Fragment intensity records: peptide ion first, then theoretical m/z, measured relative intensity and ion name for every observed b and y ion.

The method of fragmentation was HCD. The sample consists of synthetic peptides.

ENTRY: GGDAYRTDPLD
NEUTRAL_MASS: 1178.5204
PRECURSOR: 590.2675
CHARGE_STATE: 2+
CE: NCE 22
n	Peak m/z	relative abundance	annotation
1	115.050	12	b2
2	134.045	105	y1
3	230.077	116	b3
4	247.129	58	y2
5	301.114	105	b4
6	344.182	453	y3
7	418.680	46	b8++
8	459.209	46	y4
9	464.178	35	b5
10	467.207	534	b9++
11	475.733	23	y8++
12	523.749	999	b10++
13	533.246	23	y9++
14	560.256	35	y5
15	561.757	12	y10++
16	620.279	81	b6
17	716.357	93	y6
18	721.326	58	b7
19	836.353	534	b8
20	879.421	163	y7
21	933.406	221	b9
22	950.458	46	y8
23	1046.490	81	b10
24	1065.485	23	y9

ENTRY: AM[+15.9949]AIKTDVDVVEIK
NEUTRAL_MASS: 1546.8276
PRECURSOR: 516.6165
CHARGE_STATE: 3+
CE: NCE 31
n	Peak m/z	relative abundance	annotation
1	147.113	692	y1
2	219.080	807	b2
3	260.197	999	y2
4	290.117	346	b3
5	374.189	154	b7++
6	389.239	269	y3
7	403.201	115	b4
8	481.237	192	b9++
9	488.308	884	y4
10	573.324	730	y10++
11	587.376	538	y5
12	629.866	154	y11++
13	632.344	115	b6
14	665.385	768	y12++
15	702.403	999	y6
16	738.903	192	y13++
17	747.371	346	b7
18	801.472	230	y7
19	916.499	269	y8
20	961.466	346	b9
21	1017.546	692	y9
22	1060.534	115	b10
23	1145.641	230	y10

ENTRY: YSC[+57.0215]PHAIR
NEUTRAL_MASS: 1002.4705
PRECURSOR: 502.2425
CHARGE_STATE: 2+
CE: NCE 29
n	Peak m/z	relative abundance	annotation
1	175.119	100	y1
2	248.653	150	y4++
3	251.103	70	b2
4	288.203	40	y2
5	297.180	180	y5++
6	359.240	100	y3
7	377.195	270	y6++
8	411.133	40	b3
9	420.711	170	y7++
10	496.299	130	y4
11	593.352	999	y5
12	645.245	10	b5
13	716.282	20	b6
14	753.382	260	y6
15	829.366	10	b7
16	840.414	190	y7

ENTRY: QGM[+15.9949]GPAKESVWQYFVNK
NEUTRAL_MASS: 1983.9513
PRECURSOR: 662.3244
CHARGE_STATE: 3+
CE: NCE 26
n	Peak m/z	relative abundance	annotation
1	147.113	151	y1
2	186.087	121	b2
3	261.156	363	y2
4	333.123	30	b3
5	360.224	212	y3
6	492.751	394	y7++
7	501.240	91	b10++
8	507.293	394	y4
9	542.285	30	y8++
10	594.279	30	b11++
11	650.322	242	y10++
12	658.309	91	b12++
13	670.356	969	y5
14	714.370	30	y11++
15	739.840	30	b13++
16	798.414	848	y6
17	813.375	30	b14++
18	826.925	242	y14++
19	900.443	182	y15++
20	928.954	182	y16++
21	984.494	999	y7
22	1001.472	182	b10
23	1170.594	121	y9
24	1187.551	61	b11

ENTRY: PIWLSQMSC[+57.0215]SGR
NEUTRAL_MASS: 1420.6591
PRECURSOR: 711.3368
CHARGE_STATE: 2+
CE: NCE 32
n	Peak m/z	relative abundance	annotation
1	175.119	140	y1
2	211.144	490	b2
3	232.140	20	y2
4	319.172	40	y3
5	397.223	370	b3
6	479.203	60	y4
7	510.307	100	b4
8	566.235	170	y5
9	597.340	20	b5
10	606.268	30	y10++
11	697.276	220	y6
12	825.334	230	y7
13	856.439	10	b7
14	912.366	999	y8
15	1025.450	589	y9
16	1211.530	889	y10
17	1324.614	90	y11

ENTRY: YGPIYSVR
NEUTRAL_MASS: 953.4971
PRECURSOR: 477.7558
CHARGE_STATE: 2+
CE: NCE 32
n	Peak m/z	relative abundance	annotation
1	175.119	80	y1
2	221.092	90	b2
3	274.187	20	y2
4	318.145	30	b3
5	361.219	170	y3
6	367.713	519	y6++
7	396.224	30	y7++
8	431.229	10	b4
9	524.283	999	y4
10	637.367	360	y5
11	734.420	270	y6
12	791.441	370	y7

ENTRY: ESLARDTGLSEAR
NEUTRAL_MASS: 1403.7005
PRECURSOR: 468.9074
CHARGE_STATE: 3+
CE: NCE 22
n	Peak m/z	relative abundance	annotation
1	175.119	10	y1
2	217.082	50	b2
3	231.619	160	y4++
4	246.156	140	y2
5	279.156	10	b5++
6	288.161	80	y5++
7	316.672	20	y6++
8	375.199	150	y3
9	462.231	999	y4
10	502.760	150	y9++
11	538.278	300	y10++
12	575.315	120	y5
13	594.820	250	y11++
14	632.336	180	y6
15	638.336	90	y12++
16	733.384	10	y7
17	830.400	30	b8

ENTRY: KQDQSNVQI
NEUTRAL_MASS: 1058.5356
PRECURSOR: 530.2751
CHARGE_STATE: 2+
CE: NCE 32
n	Peak m/z	relative abundance	annotation
1	132.102	230	y1
2	250.627	10	b4++
3	257.161	40	b2
4	260.160	190	y2
5	294.143	30	b5++
6	351.164	100	b6++
7	359.229	20	y3
8	372.188	80	b3
9	400.698	170	b7++
10	500.246	150	b4
11	587.278	140	b5
12	701.321	999	b6
13	800.390	609	b7
14	928.448	170	b8